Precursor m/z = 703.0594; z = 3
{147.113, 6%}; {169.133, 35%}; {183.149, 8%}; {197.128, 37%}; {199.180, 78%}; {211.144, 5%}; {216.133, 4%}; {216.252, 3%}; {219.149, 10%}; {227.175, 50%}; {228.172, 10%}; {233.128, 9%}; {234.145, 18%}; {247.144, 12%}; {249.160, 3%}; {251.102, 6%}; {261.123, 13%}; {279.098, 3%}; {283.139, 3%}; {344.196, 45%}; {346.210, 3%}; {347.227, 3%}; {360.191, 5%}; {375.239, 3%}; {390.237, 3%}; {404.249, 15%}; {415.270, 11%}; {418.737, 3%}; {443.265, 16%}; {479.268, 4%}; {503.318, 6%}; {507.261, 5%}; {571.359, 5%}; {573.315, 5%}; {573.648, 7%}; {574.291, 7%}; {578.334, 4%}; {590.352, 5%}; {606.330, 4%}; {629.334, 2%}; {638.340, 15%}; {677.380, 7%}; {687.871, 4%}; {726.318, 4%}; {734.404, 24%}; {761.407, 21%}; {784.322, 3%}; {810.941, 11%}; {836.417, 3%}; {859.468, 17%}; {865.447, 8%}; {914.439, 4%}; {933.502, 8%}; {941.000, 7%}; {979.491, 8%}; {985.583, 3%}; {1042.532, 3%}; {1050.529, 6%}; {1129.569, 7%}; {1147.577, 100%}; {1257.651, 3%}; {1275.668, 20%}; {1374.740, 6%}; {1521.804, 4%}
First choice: LIYPVFVKPANMGSSVGISK (near certain, 99%)
Mods: none; Chemical formula: C98H159N23O26S; Intensity explained: 89%; Source protein: D-alanine--D-alanine ligase (ddl, P95803); Residues: 166-185; Protein's organism: Streptococcus mutans
Assigned peaks: y1 = 147.113, int PV-CO = 169.133, int PV = 197.128, a2 = 199.180, y2-H2O = 216.133, int VF-CO = 219.149, b2 = 227.175, int VK = 228.172, int YP-CO = 233.128, y2 = 234.145, int VF = 247.144, int YP = 261.123, int PAN = 283.139, int PVF = 344.196, int VFV = 346.210, y3 = 347.227, int YPV = 360.191, int FVK = 375.239, b3 = 390.237, y4 = 404.249, int PVFV = 443.265, y5 = 503.318, int YPVF = 507.261, int PVFVK = 571.359, y17+++ = 573.315, y17+++ iso1 = 573.648, y12++ = 574.291, y6 = 590.352, y13-H2O++ = 629.334, y13++ = 638.340, y7 = 677.380, y14++ = 687.871, y8 = 734.404, y15++ = 761.407, y16++ = 810.941, y17++ = 859.468, y9 = 865.447, y18++ = 941.000, y10 = 979.491, y11 = 1050.529, y12-H2O = 1129.569, y12 = 1147.577, y13-H2O = 1257.651, y13 = 1275.668, y14 = 1374.740, y15 = 1521.804

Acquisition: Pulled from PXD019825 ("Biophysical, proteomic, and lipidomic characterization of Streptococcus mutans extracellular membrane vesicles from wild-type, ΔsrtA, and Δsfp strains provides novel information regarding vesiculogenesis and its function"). The origin of the sample is Streptococcus mutans serotype C. Sample conditions: material: cytoplasmic membrane; medium: Terleckyj defined medium; genotype: wild type. Enzyme used for proteolysis: trypsin. Instrument | Q Exactive HF.